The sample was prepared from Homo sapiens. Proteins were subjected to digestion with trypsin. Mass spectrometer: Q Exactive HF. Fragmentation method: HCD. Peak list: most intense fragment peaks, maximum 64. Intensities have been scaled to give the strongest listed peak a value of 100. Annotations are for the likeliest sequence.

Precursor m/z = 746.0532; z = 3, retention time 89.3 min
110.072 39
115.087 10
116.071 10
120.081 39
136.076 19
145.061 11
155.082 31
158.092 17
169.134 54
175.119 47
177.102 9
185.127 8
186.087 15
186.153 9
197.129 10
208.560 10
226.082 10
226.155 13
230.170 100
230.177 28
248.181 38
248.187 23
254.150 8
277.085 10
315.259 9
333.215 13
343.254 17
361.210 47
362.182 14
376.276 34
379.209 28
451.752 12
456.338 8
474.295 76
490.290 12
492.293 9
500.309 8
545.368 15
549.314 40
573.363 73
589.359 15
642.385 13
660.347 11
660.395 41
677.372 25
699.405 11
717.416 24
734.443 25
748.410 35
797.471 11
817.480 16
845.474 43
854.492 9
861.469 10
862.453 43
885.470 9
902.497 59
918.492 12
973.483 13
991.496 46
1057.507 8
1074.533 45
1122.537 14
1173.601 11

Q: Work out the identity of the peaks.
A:
y1 +R: 175.119
y3 +GF: 379.209
y4 +L: 492.293
y5 +G: 549.314
y6 +Q: 677.372
y7 +A: 748.410
y8 +N: 862.453
y9 +E: 991.496
b1 +[TMT6plex]-M: 361.210
b2 +L: 474.295
b3 +V: 573.363
b4 +S: 660.395
b5 +G: 717.416
b6 +Q: 845.474
b7 +G: 902.497
y1-NH3: 158.092
y3-NH3: 362.182
y6-NH3: 660.347
y9-H2O: 973.483
y10-CH4SO: 1074.533
y11-CH4SO: 1173.601
b4-H2O: 642.385
b5-H2O: 699.405
b7-NH3: 885.470
a1: 333.215
a3: 545.368
a6: 817.480
int(SG): 145.061
int(GP): 155.082
int(PV-CO): 169.134
int(GQ): 186.087
int(PV): 197.129
int(GPV): 254.150
int(M[Oxidation]E): 277.085
F immonium: 120.081
tag ion: 230.170

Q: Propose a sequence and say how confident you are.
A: [TMT6plex]-MLVSGQGPVM[Oxidation]ENAQGLGFR, 98%